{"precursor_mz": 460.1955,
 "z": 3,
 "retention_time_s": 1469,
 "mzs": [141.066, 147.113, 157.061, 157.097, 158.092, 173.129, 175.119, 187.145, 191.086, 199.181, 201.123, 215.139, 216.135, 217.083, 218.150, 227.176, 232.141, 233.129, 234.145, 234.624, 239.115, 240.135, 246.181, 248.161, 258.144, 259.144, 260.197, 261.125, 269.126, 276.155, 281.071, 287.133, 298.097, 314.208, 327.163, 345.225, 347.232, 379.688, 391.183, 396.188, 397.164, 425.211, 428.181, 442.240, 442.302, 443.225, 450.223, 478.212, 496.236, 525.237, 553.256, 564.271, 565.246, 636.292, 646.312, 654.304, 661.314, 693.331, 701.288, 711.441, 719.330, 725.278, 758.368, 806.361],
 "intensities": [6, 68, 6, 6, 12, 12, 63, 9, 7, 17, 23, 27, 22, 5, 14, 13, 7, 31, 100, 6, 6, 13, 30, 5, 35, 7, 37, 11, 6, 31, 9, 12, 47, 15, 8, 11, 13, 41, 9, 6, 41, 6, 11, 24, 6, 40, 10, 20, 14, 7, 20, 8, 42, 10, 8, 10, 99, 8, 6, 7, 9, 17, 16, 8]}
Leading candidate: C(+57.02)HVVGTC(+57.02)SSDEK
Confidence: 99%
PTMs: carbamidomethylation on C1 and carbamidomethylation on C7; Molecular formula: C53H87N17O22S2; Calculated monoisotopic mass: 1377.5653 Da; Explained intensity: 29%; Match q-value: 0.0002; Source protein: 15-oxoprostaglandin 13-reductase (Ptgr3, D4A264); Protein positions: 198-209; Precursor neutral mass: 1377.565 Da
Peak assignments:
147.113,y1
258.144,y2-H2O
276.155,y2
298.097,b2
391.183,y3
397.164,b3
478.212,y4
496.236,b4
553.256,b5
565.246,y5
636.292,b6-H2O
654.304,b6
725.278,y6

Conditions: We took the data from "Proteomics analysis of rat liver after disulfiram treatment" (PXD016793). Sample organism: Rattus norvegicus. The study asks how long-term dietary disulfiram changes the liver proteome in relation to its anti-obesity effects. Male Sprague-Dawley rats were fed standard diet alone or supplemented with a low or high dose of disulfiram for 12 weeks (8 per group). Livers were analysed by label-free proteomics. Conditions of this sample: strain: Sprague-Dawley; material: liver; treatment: disulfiram; dose: 100 mg/kg body weight; medium: standard diet; time: 12 weeks. The protease used was trypsin. The measurements used Q Exactive as the mass spectrometer and HCD for fragmentation.